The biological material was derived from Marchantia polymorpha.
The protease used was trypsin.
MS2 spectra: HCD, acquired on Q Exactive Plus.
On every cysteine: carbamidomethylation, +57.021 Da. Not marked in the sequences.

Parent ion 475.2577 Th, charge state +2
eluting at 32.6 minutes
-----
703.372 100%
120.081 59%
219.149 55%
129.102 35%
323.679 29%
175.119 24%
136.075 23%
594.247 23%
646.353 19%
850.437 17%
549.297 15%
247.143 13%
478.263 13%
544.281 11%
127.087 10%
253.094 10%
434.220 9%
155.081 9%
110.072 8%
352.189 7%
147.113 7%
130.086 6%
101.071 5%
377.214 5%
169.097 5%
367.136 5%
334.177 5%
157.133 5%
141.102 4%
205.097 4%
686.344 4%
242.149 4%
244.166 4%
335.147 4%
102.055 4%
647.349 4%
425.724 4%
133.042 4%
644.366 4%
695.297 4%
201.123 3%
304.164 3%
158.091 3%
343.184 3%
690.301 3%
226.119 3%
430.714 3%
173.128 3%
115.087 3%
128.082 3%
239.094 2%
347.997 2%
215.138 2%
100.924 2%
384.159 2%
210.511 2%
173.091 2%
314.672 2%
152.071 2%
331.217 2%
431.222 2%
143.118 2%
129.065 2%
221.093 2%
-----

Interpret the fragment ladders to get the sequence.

Precursor at m/z 475.2577 and 2+, hence neutral mass 948.501 Da.

y series, C-terminal residue first, counted from water plus a proton (19.018):
y1 175.119: +156.101 = R
y3 377.214: +202.095 = tentatively A + M, or T + T, order unknown
y4 478.263: +101.049 = T
y5 549.297: +71.034 = A
y6 646.353: +97.056 = P
y7 703.372: +57.019 = G
y8 850.437: +147.065 = F
Final y -> MH+: 99.07 = V

The b ions, taken from the N-terminus, build up from a proton (1.007):
b2 247.143: +246.136 = tentatively F + V, order unknown
b3 304.164: +57.021 = G

Sequence with mass gaps: VFGPAT[202.095 Da]R.

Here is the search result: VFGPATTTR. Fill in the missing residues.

The gap of 202.095 is TT, calculated 202.095.
Whole peptide: calculated 948.503 Da, measured 948.501.

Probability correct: 0.99
Assigned peaks: 703.372 y7; 120.081 imm F; 219.149 a2; 323.679 y6^2; 175.119 y1; 646.353 y6; 850.437 y8; 549.297 y5; 247.143 b2; 478.263 y4; 127.087 int GP-CO; 155.081 int GP; 352.189 y7^2; 377.214 y3; 169.097 int PA; 141.102 int PA-CO; 205.097 int FG; 686.344 y7-NH3; 425.724 y8^2; 304.164 b3; 158.091 y1-NH3; 343.184 y7-H2O^2; 226.119 int GPA; 173.091 int AT; 314.672 y6-H2O^2